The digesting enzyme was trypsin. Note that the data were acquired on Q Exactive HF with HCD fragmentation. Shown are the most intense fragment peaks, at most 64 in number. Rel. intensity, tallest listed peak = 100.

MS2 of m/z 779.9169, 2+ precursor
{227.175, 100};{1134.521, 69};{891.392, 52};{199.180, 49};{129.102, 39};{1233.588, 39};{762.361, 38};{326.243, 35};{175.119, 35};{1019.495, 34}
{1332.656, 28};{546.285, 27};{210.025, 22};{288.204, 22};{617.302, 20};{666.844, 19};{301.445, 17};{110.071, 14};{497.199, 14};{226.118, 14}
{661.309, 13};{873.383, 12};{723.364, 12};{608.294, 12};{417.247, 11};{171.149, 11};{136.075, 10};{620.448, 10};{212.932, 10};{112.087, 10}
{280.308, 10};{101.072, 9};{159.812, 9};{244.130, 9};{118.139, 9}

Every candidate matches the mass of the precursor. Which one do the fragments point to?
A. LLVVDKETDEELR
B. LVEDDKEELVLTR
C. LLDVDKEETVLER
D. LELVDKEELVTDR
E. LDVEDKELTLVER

A fits best.

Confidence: almost certain
Ion assignments:
* 227.18 = b2
* 1134.52 = y9
* 891.39 = y7
* 199.18 = a2
* 1233.59 = y10
* 762.36 = y6
* 326.24 = b3
* 175.12 = y1
* 1019.50 = y8
* 1332.66 = y11
* 546.29 = y4
* 288.20 = y2
* 617.30 = y10²⁺
* 661.31 = y5
* 873.38 = y7-H2O
* 723.36 = y12²⁺
* 608.29 = y10-H2O²⁺
* 417.25 = y3
* 112.09 = imm. R-NH3
* 244.13 = internal DK